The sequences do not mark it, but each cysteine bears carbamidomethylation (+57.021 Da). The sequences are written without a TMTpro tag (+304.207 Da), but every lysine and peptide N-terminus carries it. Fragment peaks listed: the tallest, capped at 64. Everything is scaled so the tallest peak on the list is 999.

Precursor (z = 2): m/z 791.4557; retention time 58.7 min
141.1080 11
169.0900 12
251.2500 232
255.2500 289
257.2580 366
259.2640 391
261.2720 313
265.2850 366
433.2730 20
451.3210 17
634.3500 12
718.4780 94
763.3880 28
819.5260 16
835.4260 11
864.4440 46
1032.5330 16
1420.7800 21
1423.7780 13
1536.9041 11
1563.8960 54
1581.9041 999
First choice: QNSETPAVK, good, 90%
Mods: only the fixed ones
Formula: C56[13C]14H118N14[15N]4O22
Theoretical neutral mass: 1580.9019 Da
Precursor mass error: -3.2 ppm
Bond coverage: 6 of 8
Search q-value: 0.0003
Protein match: Protein GPR108 (Gpr108, G3HCL7)
Location: 166-174
Precursor neutral mass: 1580.897 Da
Stretches of unproven order: N2-S3, P6-A7
Fragment assignments:
* 433.2730 = b1
* 451.3210 = y1
* 634.3500 = b3
* 718.4780 = y4
* 763.3880 = b4
* 819.5260 = y5
* 864.4440 = b5
* 1032.5330 = b7
* 1581.9041 = parent

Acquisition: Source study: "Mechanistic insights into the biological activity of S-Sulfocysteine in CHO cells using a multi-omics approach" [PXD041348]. The sample comes from Cricetulus griseus. Sample conditions: run type: fraction series; strain: CHO-K1 GS; material: cells; extract: tryptic peptides, high pH reversed-phase fraction; fraction: fraction 2. Proteolysis was carried out with trypsin. The mass spectrometer was timsTOF Pro.